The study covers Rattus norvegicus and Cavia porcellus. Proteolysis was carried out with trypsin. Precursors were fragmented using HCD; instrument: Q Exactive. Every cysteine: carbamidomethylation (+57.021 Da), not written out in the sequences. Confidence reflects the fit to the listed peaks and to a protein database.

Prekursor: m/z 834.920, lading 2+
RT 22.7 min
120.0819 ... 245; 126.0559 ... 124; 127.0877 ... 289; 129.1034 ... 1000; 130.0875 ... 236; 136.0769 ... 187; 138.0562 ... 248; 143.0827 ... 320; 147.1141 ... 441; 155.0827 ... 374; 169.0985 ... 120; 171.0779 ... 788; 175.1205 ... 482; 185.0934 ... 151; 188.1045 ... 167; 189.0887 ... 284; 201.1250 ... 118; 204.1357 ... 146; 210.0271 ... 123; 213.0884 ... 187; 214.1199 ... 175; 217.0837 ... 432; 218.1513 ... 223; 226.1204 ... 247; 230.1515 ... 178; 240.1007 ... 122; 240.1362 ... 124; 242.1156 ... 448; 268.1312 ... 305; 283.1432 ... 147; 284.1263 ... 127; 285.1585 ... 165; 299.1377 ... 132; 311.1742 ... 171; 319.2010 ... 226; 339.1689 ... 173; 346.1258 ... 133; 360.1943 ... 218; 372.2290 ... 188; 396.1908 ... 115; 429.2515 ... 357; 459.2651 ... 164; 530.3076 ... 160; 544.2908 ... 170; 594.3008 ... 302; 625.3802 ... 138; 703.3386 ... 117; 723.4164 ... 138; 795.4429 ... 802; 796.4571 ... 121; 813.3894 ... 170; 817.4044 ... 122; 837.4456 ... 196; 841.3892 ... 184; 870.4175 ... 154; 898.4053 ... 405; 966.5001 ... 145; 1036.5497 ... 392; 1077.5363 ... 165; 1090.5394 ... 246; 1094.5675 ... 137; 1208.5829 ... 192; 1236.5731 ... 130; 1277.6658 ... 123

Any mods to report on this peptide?
No, none to report.

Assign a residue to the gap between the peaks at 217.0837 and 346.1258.
The gap amounts to 129.0421; the matching residue is glutamate (E) at residue mass 129.0426.

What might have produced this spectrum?
SEETKQNEGFSLTAK (0.99)

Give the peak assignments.
y1-H2O 129.1034
y1 147.1141
b2 217.0837
a2 189.0887
F immonium 120.0819
y1-NH3 130.0875
y3 319.2010
y2 218.1513
y10-NH3 1077.5363
y9 966.5001
y7 723.4164
y10 1094.5675
b3 346.1258
y2-NH3 201.1250
b6 703.3386

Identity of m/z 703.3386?
The signal at m/z 703.3386 corresponds to b6, namely the first 6 residues (SEETKQ), charge 1+.